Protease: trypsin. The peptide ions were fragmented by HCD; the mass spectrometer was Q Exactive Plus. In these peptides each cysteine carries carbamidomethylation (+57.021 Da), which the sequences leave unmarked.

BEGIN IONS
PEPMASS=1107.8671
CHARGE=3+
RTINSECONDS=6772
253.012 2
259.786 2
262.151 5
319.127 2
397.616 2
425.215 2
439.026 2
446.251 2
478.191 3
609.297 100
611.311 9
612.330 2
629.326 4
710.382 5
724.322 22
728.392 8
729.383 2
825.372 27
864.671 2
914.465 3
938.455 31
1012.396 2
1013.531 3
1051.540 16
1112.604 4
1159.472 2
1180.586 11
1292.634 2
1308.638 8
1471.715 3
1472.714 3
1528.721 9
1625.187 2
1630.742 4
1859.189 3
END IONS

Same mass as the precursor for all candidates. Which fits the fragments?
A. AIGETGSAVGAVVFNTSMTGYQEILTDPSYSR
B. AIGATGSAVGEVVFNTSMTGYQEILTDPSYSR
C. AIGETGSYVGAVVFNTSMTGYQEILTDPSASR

The answer is B.

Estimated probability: 99%
Ion assignments:
y5 609.30
y8 938.46
y7 825.37
y6 724.32
y9 1051.54
y10 1180.59
y13 1528.72
b8-H2O 611.31
y11 1308.64
b9 728.39
y2 262.15
b9-H2O 710.38
b13 1112.60
b8 629.33
b12 1013.53
y12+i 1472.71
b11 914.47
y12 1471.72
int GYQE 478.19
y3 425.22